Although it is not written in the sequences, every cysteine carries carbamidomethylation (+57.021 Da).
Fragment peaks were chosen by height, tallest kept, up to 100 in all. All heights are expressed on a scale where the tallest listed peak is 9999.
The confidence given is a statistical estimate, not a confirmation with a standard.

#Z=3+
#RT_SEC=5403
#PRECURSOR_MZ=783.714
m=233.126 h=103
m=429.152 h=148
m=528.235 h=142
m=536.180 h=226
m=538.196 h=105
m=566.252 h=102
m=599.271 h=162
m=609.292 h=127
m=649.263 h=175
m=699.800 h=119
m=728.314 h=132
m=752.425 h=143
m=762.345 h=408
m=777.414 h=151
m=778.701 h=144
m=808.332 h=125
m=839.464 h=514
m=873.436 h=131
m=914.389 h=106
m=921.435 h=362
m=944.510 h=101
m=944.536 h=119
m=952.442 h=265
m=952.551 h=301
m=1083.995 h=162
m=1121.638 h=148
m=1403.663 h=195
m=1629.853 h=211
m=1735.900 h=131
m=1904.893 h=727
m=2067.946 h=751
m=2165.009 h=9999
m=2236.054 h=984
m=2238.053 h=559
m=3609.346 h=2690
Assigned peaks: y8 = 921.435, y12 = 1403.663, y14 = 1629.853, y16 = 1904.893, y17 = 2067.946, y18 = 2165.009, y19 = 2236.054, internal PYCD = 536.180, internal PYCDL = 649.263, internal PYCDLI = 762.345
Leading candidate: LAPYCDLIMTHLLTCLGDDK (confidence 0.90)
Modifications: only the fixed ones | Monoisotopic mass: 2348.1215 Da | Explained intensity: 67% | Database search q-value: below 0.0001

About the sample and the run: The sample was taken from Adineta vaga. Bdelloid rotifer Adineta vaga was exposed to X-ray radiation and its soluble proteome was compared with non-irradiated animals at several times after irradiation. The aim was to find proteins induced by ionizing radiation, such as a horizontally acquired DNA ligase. Sample details: material: whole animal soluble protein extract. Cleavage enzyme: trypsin. What were the spectra measured on? timsTOF Pro.